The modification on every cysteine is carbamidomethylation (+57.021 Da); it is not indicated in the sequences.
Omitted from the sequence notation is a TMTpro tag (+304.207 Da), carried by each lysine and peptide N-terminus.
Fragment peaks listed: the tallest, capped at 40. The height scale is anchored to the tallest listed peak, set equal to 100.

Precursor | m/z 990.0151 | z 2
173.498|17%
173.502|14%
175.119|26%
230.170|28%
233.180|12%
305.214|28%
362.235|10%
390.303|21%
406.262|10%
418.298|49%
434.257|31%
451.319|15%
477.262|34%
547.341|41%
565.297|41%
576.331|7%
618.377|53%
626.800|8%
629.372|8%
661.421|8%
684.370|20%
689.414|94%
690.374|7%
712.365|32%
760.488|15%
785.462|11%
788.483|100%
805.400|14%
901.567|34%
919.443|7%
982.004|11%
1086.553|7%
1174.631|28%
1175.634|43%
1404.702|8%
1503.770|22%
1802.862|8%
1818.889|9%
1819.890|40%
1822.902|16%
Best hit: GDVNDNFQGVLQNVR [confident, 99%]
Modified residues: only the fixed ones; Theoretical neutral mass: 1978.0193 Da; Mass error: -1.8 ppm; Matched intensity: 18%; From protein: Thrombospondin-1 (Thbs1, A0A0G2JV24); Position in protein: 202-216; Organism: Rattus norvegicus; Measured neutral mass: 1978.016 Da
Explained peaks:
y1	175.119
tag ion	305.214
b1	362.235
b2	477.262
b3	576.331
y5	629.372
b4	690.374
y7	785.462
b5	805.400
b6	919.443
y10	1174.631

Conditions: The sample originates from Rattus norvegicus. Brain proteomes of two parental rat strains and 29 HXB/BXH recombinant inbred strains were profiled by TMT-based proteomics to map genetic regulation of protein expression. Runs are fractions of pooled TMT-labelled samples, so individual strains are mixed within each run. Experimental condition: material: whole brain. The enzyme used for digestion was trypsin. Recorded with HCD fragmentation (instrument: Orbitrap Fusion).